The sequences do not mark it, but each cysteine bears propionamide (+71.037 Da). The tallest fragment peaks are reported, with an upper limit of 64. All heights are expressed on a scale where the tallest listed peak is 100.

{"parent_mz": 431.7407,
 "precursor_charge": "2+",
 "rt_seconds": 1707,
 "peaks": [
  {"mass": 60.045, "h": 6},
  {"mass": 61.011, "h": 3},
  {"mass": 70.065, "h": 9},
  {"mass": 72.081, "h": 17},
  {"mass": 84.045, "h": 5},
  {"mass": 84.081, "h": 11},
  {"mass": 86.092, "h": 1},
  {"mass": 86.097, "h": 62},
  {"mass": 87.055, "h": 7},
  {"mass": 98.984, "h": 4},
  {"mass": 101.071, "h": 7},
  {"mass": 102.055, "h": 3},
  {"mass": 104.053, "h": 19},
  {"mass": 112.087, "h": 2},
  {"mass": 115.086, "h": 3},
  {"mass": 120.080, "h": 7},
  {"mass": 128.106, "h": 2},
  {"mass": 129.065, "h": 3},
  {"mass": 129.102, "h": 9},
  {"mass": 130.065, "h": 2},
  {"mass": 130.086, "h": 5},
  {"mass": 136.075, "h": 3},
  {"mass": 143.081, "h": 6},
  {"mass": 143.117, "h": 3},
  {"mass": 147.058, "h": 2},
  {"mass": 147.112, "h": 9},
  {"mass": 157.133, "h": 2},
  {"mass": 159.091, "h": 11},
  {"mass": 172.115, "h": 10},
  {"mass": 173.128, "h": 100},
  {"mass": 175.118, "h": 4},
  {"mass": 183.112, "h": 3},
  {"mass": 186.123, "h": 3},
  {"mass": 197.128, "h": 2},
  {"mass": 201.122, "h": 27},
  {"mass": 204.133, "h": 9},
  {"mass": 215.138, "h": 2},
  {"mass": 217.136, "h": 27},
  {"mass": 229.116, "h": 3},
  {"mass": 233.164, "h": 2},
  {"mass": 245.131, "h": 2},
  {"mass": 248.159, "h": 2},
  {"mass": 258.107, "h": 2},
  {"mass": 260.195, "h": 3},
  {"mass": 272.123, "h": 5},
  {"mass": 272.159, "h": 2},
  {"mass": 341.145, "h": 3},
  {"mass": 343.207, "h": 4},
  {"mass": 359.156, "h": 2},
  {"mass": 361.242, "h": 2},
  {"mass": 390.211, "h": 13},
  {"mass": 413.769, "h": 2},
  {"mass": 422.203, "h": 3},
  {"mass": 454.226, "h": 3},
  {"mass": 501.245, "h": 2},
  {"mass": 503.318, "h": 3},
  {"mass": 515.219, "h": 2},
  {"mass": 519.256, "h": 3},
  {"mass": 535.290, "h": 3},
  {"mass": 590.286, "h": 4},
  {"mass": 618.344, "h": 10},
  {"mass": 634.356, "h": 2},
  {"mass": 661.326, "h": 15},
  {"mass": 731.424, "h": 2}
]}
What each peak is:
147.112: y1+
248.159: y2+
422.203: y3+
535.290: y4+
634.356: y5+
229.116: b2+
129.102: y1-H2O+
130.086: y1-NH3+
201.122: a2+
72.081: V immonium
84.081: K-NH3 immonium
86.097: L/I immonium
Rank 1: LDVLCTK - very high
Formula: C37H67N9O12S; Calculated mass: 861.4630 Da; Error: +4.5 ppm; Bond coverage: 5 of 6; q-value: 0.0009; Organism: Homo sapiens; Measured neutral mass: 861.467 Da; Residues whose order the peaks leave open: L1-D2

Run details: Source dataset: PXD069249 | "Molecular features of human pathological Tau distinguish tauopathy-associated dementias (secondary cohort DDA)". The sample is from Homo sapiens. Pathological Tau was isolated from post-mortem brain tissue of people with different tauopathies to find disease-specific molecular features. This subset compares progressive supranuclear palsy, corticobasal degeneration and Pick's disease in one brain region (Brodmann area 39). Experimental condition: material: brain tissue, Brodmann area 39; extract: sarkosyl-insoluble fraction; clinical group: Pick's disease. Enzymatic digestion was performed using trypsin. The mass spectrometer used was Q Exactive HF, with HCD as the fragmentation method.